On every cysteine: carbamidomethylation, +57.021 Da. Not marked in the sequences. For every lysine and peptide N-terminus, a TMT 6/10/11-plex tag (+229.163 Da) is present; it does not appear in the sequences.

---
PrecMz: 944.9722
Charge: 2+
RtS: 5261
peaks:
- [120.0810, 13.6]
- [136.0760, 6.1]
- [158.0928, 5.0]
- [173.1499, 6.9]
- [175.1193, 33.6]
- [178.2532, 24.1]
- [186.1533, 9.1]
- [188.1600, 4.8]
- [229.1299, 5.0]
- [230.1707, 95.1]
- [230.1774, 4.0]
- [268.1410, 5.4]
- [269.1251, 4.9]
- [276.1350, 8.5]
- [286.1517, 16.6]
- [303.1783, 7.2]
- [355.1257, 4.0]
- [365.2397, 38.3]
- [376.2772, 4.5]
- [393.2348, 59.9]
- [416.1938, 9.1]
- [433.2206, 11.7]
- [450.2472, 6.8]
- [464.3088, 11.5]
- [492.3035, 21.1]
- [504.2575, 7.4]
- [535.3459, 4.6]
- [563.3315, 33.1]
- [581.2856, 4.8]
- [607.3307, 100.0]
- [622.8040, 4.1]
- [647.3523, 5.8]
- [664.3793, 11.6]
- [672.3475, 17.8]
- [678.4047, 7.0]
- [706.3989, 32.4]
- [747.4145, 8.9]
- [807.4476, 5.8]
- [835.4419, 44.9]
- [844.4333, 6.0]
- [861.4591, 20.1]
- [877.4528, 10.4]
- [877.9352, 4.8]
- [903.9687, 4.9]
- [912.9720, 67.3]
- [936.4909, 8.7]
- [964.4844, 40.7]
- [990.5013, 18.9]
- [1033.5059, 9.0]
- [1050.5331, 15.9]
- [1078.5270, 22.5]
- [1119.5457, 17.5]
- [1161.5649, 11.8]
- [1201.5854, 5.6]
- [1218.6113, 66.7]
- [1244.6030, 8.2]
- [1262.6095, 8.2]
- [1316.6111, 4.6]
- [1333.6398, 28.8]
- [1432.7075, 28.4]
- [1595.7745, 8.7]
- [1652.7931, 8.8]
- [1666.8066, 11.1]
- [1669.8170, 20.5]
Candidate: YVDVEENM(+15.99)TLFQR - 0.99
Modifications: oxidation on M8 | Chemical formula: C80[13C]4H130N19[15N]O27S | Calculated mass: 1887.9240 Da | Matched intensity: 81% | Backbone bonds with an ion: 12 of 12 | Species: Desulfitobacterium hafniense | Residues whose order the peaks leave open: none
Annotation: imm. F = 120.0810, imm. Y = 136.0760, y1-NH3 = 158.0928, y1 = 175.1193, cleaved tag = 230.1707, int FQ = 276.1350, y2-NH3 = 286.1517, y2 = 303.1783, a1 = 365.2397, b1 = 393.2348, y3-NH3 = 433.2206, y3 = 450.2472, a2 = 464.3088, b2 = 492.3035, y4 = 563.3315, b3 = 607.3307, y5-NH3 = 647.3523, y5 = 664.3793, a4 = 678.4047, b4 = 706.3989, y6-CH4SO = 747.4145, a5 = 807.4476, b5 = 835.4419, y7-CH4SO = 861.4591, precursor-CH4SO++ = 912.9720, a6 = 936.4909, b6 = 964.4844, y8-CH4SO = 990.5013, a7 = 1050.5331, b7 = 1078.5270, y9-CH4SO = 1119.5457, b8-CH4SO = 1161.5649, y10-CH4SO = 1218.6113, b9-CH4SO = 1262.6095, y11-CH4SO = 1333.6398, y12-CH4SO = 1432.7075

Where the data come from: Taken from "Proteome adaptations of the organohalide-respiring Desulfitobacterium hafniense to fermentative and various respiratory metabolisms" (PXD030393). The sample comes from Desulfitobacterium hafniense DCB-2. The digestion used trypsin. The fragmentation method was HCD, and the measurements were made on Orbitrap Fusion Lumos.